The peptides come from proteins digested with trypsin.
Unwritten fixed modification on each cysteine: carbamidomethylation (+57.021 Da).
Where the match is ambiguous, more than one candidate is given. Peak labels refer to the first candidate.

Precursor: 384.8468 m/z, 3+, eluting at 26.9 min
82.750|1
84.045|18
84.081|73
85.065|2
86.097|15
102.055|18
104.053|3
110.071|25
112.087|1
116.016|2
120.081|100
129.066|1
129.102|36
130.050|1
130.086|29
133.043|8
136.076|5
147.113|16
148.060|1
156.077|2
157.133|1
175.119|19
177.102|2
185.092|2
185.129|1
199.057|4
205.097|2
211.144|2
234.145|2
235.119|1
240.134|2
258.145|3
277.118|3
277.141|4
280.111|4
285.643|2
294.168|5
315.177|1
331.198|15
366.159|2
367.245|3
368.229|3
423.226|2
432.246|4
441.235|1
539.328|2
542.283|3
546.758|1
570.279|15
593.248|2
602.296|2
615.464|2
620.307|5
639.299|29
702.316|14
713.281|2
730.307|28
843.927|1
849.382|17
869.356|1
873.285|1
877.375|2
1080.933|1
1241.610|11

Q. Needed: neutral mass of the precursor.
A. 1151.519 Da, calculated as (m/z − 1.00728) × 3.

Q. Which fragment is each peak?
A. {"y1": 147.113, "y3": 423.226, "b2": 294.168, "b3": 441.235, "b4": 570.279, "b4^2": 285.643, "b5": 730.307, "b6": 877.375, "y1-H2O": 129.102, "y1-NH3": 130.086, "y2-H2O": 258.145, "b2-NH3": 277.141, "b5-NH3": 713.281, "a4": 542.283, "a5": 702.316, "a6": 849.382, "internal RFEC": 593.248, "imm. E-H2O": 84.045, "imm. K-NH3": 84.081, "imm. E": 102.055, "imm. H": 110.071, "imm. R-NH3": 112.087, "imm. F": 120.081, "imm. C(cam)": 133.043}

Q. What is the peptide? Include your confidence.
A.
  HRFECFEK	0.99